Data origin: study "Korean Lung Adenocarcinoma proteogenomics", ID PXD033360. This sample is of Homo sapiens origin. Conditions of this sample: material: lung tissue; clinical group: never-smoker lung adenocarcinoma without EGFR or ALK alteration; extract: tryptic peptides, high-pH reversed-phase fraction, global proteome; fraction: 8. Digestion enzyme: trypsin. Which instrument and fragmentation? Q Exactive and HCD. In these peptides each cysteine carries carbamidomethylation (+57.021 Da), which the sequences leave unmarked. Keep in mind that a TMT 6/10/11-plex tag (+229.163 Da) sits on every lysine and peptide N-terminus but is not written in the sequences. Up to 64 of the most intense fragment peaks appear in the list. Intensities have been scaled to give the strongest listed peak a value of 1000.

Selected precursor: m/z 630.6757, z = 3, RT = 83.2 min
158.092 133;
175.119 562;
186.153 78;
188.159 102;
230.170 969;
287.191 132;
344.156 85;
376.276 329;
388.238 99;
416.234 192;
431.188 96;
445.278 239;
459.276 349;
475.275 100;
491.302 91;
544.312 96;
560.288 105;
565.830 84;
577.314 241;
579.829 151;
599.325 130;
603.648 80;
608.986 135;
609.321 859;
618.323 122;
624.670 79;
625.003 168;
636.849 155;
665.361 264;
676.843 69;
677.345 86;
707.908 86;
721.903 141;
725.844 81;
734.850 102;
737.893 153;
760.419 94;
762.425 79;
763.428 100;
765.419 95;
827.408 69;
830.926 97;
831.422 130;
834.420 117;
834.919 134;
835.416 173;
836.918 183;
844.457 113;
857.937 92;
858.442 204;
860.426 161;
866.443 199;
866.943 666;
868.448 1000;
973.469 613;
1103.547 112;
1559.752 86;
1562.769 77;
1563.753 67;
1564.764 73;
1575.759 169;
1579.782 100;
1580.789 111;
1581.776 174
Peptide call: GESGKP[Oxidation]GANGLSGER
Estimated confidence: fairly high, 90%
Mods: oxidation on P6
Error: +2.3 ppm
Share of listed intensity explained: 43%
Protein's organism: Homo sapiens
Neutral mass: 1889.005 Da
Ions assigned:
| m/z | ion |
|---|---|
| 175.119 | y1 |
| 618.323 | y6 |
| 860.426 | y9 |
| 973.469 | y10 |
| 737.893 | y13^2 |
| 287.191 | b1 |
| 416.234 | b2 |
| 560.288 | b4 |
| 459.276 | b5^2 |
| 544.312 | b7^2 |
| 579.829 | b8^2 |
| 636.849 | b9^2 |
| 665.361 | b10^2 |
| 721.903 | b11^2 |
| 765.419 | b12^2 |
| 858.442 | b14^2 |
| 158.092 | y1-NH3 |
| 344.156 | y3-NH3 |
| 431.188 | y4-NH3 |
| 388.238 | a2 |
| 475.275 | a3 |
| 624.670 | prec-H2O^3 |
| 625.003 | prec-NH3^3 |
| 230.170 | whole tag |